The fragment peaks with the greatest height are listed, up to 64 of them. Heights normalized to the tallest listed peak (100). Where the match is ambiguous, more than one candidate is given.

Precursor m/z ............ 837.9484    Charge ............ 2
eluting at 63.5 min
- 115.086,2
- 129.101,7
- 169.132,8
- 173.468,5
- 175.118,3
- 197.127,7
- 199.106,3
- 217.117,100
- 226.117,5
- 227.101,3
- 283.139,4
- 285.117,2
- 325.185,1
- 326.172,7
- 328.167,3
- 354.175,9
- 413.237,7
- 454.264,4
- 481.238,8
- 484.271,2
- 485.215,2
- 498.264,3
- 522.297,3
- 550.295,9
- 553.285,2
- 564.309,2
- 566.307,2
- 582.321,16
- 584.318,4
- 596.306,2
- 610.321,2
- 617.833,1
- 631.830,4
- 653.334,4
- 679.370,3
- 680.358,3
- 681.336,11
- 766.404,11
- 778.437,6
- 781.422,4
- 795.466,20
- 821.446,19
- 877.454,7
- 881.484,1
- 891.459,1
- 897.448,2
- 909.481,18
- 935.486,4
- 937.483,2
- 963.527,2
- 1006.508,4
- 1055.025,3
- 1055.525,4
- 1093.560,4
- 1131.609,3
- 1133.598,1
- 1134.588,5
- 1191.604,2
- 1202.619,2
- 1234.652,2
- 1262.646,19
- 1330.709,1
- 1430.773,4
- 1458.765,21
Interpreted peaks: y2 +PT (217.117), y4 +PV (413.237), y5 +A (484.271), y8 +PQG (766.404), y9 +M (897.448), y11 +PV (1093.560), b6 (582.321), b7 +P (679.370), b8 +V (778.437), b9 +M (909.481), b11 +PQ (1134.588), b12 +G (1191.604), b12++ (596.306), b13 +A (1262.646), b13++ (631.830), b14++ +P (680.358), b15 +V (1458.765), y2-H2O (199.106), b6-H2O (564.309), b9-H2O (891.459), a9 (881.484), a13 (1234.652), a15 (1430.773), VP-CO internal (169.132), VP internal (197.127), PQ internal (226.117), PE internal (227.101), PQG internal (283.139), GAPV internal (325.185), PVM internal (328.167), PQGA internal (354.175), KPEV internal (454.264), PQGAPV internal (550.295)
Peptide: GAKPEVPVMPQGAPVPT - 99%
Mods: none; Chemical formula: C75H123N19O22S; Error: +0.7 ppm; Matched intensity: 67%; Backbone bonds with an ion: 9 of 16; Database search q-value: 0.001; Source protein: DNA-(apurinic or apyrimidinic site) lyase (ROHU_014295, A0A498NTE0); Residues: 235-251; Taxon: Labeo rohita; Peptide ends: one end was not made by the enzyme; Residues whose order the peaks leave open: G1-V6, P10-Q11, P16-T17

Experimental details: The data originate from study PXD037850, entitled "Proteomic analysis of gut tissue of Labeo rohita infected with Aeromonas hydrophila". The sample comes from Labeo rohita. Proteomic comparison of intestine tissue of Labeo rohita (rohu) infected with Aeromonas hydrophila versus PBS-injected controls, sampled 48 hours after challenge. Label-free discovery proteomics on four pooled samples per group, with targeted SRM validation. Experimental condition: material: intestine tissue; treatment: vehicle (PBS injection); time: 48 hours post infection. The digestion used trypsin. The instrument was Orbitrap Fusion, and the fragmentation method was HCD.